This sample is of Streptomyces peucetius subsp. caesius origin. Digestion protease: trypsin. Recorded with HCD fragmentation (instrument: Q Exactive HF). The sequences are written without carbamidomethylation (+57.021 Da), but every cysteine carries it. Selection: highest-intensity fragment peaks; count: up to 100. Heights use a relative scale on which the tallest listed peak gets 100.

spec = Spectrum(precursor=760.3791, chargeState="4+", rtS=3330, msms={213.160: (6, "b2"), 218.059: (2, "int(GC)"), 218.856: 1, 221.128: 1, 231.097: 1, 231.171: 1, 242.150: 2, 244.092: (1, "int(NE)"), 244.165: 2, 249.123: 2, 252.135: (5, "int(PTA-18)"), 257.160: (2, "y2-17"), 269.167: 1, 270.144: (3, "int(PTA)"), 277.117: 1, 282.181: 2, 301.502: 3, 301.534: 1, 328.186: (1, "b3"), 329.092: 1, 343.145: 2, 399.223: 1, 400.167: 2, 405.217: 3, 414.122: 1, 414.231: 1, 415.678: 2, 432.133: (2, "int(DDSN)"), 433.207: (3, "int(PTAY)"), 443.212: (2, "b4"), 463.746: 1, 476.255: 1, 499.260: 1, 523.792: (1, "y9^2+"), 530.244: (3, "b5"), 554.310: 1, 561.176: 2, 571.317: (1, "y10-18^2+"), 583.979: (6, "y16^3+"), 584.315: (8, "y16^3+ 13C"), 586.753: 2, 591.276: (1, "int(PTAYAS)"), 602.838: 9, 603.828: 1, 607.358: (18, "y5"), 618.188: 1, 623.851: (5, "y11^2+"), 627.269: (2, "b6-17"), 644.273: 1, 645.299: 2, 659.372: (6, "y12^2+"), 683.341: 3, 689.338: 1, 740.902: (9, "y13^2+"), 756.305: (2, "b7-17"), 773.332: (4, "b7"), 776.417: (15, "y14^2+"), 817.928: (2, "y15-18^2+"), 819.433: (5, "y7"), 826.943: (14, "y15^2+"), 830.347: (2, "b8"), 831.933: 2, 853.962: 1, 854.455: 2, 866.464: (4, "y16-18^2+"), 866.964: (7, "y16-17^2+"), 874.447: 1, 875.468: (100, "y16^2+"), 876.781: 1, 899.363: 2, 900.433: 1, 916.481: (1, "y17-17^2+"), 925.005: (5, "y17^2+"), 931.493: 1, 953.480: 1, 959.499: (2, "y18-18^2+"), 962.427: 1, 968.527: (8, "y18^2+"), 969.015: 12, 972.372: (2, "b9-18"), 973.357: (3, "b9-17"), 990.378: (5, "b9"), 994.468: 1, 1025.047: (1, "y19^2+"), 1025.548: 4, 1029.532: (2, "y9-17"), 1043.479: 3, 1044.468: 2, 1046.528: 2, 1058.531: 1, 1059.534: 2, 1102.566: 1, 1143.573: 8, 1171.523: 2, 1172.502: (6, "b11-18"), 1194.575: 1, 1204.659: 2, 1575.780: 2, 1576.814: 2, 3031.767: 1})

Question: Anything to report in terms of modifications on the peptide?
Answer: No, none.

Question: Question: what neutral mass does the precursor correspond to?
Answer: The m/z less the proton mass (1.00728), all multiplied by 4, is 3037.487 Da.

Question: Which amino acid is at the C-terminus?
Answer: Arginine (R)

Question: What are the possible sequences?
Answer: VLDDSNEGCLSVPTAYASLARPDYAVVR
Reliability: very high